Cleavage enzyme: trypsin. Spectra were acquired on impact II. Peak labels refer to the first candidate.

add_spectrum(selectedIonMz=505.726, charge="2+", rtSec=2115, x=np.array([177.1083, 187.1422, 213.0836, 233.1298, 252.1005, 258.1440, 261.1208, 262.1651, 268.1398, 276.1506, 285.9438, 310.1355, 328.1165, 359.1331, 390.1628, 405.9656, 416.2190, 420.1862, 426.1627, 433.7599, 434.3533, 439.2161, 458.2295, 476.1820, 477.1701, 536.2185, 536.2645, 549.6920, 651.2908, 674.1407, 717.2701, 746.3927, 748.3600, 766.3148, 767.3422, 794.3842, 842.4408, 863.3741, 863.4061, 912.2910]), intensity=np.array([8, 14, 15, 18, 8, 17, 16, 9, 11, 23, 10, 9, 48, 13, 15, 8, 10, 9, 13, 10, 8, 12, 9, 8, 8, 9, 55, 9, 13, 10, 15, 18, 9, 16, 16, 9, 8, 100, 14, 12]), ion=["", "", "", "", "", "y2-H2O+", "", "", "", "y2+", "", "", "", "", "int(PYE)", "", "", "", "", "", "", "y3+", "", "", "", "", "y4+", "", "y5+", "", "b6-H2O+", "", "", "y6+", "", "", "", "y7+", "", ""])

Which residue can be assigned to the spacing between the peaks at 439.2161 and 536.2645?
Gap of 97.0484 observed, consistent with residue mass 97.0528 for proline (P).

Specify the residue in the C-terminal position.
Lysine [K].

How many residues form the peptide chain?
8 residues.

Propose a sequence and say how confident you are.
FPDDPYEK
Match probability: 0.99

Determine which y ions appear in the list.
y2, y3, y4, y5, y6 and y7.